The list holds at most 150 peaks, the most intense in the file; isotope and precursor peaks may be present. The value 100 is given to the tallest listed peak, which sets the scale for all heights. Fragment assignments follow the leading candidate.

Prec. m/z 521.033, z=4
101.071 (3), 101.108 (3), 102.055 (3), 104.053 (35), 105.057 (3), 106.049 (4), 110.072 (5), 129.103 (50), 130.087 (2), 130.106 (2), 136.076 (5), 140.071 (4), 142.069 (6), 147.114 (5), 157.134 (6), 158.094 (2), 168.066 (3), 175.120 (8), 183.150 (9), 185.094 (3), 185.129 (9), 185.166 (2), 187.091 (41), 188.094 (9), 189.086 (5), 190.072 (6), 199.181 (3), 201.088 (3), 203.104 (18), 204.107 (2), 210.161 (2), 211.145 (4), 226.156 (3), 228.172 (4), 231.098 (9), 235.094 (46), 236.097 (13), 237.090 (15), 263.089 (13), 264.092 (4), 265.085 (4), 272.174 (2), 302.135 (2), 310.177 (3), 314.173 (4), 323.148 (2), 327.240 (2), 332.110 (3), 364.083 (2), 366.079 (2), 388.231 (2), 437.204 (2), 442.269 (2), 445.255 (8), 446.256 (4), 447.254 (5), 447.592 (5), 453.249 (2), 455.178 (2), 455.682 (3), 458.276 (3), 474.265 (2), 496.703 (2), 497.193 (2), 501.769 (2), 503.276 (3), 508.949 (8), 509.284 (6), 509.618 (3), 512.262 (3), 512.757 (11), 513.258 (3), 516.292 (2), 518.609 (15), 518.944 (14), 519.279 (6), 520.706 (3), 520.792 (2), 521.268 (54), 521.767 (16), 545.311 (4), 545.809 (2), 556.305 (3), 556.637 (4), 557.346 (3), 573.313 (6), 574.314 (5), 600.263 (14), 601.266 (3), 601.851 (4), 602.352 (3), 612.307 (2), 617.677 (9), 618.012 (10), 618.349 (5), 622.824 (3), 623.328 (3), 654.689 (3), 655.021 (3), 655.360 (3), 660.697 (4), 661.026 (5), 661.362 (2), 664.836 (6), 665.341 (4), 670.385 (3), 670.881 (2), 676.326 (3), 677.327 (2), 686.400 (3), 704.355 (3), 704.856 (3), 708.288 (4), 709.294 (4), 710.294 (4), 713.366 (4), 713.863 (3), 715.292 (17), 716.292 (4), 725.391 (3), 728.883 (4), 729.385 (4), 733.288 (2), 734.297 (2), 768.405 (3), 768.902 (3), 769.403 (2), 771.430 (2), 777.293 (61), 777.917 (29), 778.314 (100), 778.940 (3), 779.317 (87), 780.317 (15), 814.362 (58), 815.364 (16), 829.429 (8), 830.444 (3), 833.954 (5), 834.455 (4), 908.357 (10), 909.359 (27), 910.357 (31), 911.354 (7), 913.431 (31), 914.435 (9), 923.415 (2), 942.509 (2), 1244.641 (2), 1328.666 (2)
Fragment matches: 147.11 [y1]; 310.18 [y2]; 829.43 [y6]; 1328.67 [y10]; 664.84 [y10++]; 728.88 [y11++]; 518.61 [y12+++]; 833.95 [y13++]; 556.31 [y13+++]; 617.68 [y15+++]; 660.70 [y16+++]; 231.10 [b2]; 302.14 [b3]; 129.10 [y1-H2O]; 130.09 [y1-NH3]; 768.41 [y12-H2O++]; 203.10 [a2]; 101.07 [imm Q]; 101.11 [imm K]; 102.06 [imm E]; 110.07 [imm H]; 136.08 [imm Y]; 130.11 [y1-H2O iso1]; 204.11 [a2 iso1]; 518.94 [y12+++ iso1]; 519.28 [y12+++ iso2]; 556.64 [y13+++ iso1]; 618.01 [y15+++ iso1]; 618.35 [y15+++ iso2]; 661.03 [y16+++ iso1]; 661.36 [y16+++ iso2]; 665.34 [y10++ iso1]; 729.39 [y11++ iso1]; 768.90 [y12-H2O++ iso1]; 769.40 [y12-H2O++ iso2]; 834.46 [y13++ iso1]
Proposed peptide: TEALLPKEEQIPREHYK
Assignment confidence: probable
Other possibilities: none close
Modifications: none
Molecular formula: C93H149N25O29
Calculated monoisotopic mass: 2080.0953 Da
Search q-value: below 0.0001
Taxon: Nitratidesulfovibrio vulgaris
Precursor neutral mass: 2080.103 Da
Residues the ladder does not order: E8-I11, P12-H15
Another precursor seems to contribute: KVVDYMMR (2+, m/z 521.27): 175.12 [y1]; 228.17 [b2]; 327.24 [b3]; 437.20 [y3]; 442.27 [b4]; 600.26 [y4]; 715.29 [y5]; 814.36 [y6]; 913.43 [y7]

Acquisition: Species listed for the study: Nitratidesulfovibrio vulgaris str. Hildenborough and Methanococcus maripaludis S2. Recorded for this sample: material: whole cells; medium: CCMA medium, anaerobic, 37 °C; time: stationary phase. Protein digestion was performed with trypsin. Setup: Orbitrap Exploris 480, HCD.